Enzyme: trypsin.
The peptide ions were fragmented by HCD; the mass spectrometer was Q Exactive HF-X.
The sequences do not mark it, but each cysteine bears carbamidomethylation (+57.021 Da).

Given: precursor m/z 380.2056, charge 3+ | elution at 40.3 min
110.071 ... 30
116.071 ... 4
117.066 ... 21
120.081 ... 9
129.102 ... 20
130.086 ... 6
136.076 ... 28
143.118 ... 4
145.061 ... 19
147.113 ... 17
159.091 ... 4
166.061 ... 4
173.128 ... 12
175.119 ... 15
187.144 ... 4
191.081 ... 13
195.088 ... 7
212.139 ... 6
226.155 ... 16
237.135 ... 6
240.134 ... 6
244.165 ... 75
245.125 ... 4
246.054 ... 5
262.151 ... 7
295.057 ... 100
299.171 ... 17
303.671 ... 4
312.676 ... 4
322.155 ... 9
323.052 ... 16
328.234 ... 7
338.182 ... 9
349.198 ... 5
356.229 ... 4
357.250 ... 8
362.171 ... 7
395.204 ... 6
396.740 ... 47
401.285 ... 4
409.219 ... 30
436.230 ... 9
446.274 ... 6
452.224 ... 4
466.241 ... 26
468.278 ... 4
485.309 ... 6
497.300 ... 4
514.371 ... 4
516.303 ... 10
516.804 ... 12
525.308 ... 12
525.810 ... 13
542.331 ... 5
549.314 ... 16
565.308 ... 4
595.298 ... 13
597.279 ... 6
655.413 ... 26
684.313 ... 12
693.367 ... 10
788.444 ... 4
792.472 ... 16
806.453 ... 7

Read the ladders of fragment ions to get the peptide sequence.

The 3+ precursor at m/z 380.2056 corresponds to a neutral mass of 1137.595 Da.

We read the y series from the C-terminus, starting from water plus a proton (19.018):
y1 175.119: +156.101 = R
y2 262.151: +87.032 = S
y3 409.219: +147.068 = F
y4 466.241: +57.022 = G
y5 597.279: +131.038 = M
y6 684.313: +87.034 = S
From: last y ion; to: whole peptide (MH+); difference: 454.29 = an unresolved gap

b ladder from the N-terminus, baseline proton = 1.007:
b? 356.229: +355.222 = an unresolved gap
b? 542.331: +186.102 = a gap, perhaps S + V

Between the cleavages of b 356.229 and y 684.313, by the precursor mass: 99.07 = V

Putting the steps together: <gap 355.222>VSMGFSR. This is not a full sequence.

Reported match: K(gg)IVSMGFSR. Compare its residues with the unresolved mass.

The gap of 355.222 is K(gg)I, calculated 355.222.
The peptide's calculated mass is 1137.596 Da.

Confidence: very high, 99%
Identified fragments:
175.119 y1 +R
262.151 y2 +S
409.219 y3 +F
466.241 y4 +G
597.279 y5 +M
684.313 y6 +S
356.229 b2 +K(gg)I
542.331 b4 +VS
245.125 y2-17
328.234 a2
120.081 immonium F
Looks chimeric with: SGTVHGIQLPK [z=3] - b2 145.061, y1 147.113, y2 244.165, y3 357.250, y4 485.309, y6 655.413, y7 792.472